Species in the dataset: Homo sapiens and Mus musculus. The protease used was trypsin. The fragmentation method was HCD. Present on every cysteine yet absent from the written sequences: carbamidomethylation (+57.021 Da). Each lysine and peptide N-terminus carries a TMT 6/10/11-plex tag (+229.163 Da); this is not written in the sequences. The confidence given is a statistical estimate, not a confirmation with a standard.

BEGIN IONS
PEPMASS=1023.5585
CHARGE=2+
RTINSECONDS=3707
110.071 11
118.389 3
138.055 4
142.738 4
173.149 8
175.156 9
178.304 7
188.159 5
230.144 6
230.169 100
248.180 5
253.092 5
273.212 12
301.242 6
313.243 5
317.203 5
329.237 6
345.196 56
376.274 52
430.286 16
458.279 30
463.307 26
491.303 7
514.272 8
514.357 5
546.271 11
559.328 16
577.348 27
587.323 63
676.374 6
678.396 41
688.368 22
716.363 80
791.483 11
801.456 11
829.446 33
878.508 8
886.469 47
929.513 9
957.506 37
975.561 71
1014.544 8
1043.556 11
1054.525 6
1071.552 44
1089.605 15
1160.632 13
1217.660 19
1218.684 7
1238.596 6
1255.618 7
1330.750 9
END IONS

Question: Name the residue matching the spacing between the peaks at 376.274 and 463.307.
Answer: The gap is 87.033, which matches serine (S), residue mass 87.032.

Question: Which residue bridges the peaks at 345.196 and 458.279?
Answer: The gap comes to 113.083. The residue that fits is leucine or isoleucine (L/I), residue mass 113.084.

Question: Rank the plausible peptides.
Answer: DLEELGANPSLTNSK
Confidence: 99%

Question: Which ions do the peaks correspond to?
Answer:
230.169 → whole tag
317.203 → a1
345.196 → b1
376.274 → y1
430.286 → a2
458.279 → b2
463.307 → y2
559.328 → a3
577.348 → y3
587.323 → b3
678.396 → y4
688.368 → a4
716.363 → b4
791.483 → y5
801.456 → a5
829.446 → b5
878.508 → y6
886.469 → b6
929.513 → a7
957.506 → b7
975.561 → y7
1014.544 → precursor-H2O++
1043.556 → a8
1054.525 → b8-NH3
1071.552 → b8
1089.605 → y8
1160.632 → y9
1217.660 → y10
1238.596 → b10-NH3
1255.618 → b10
1330.750 → y11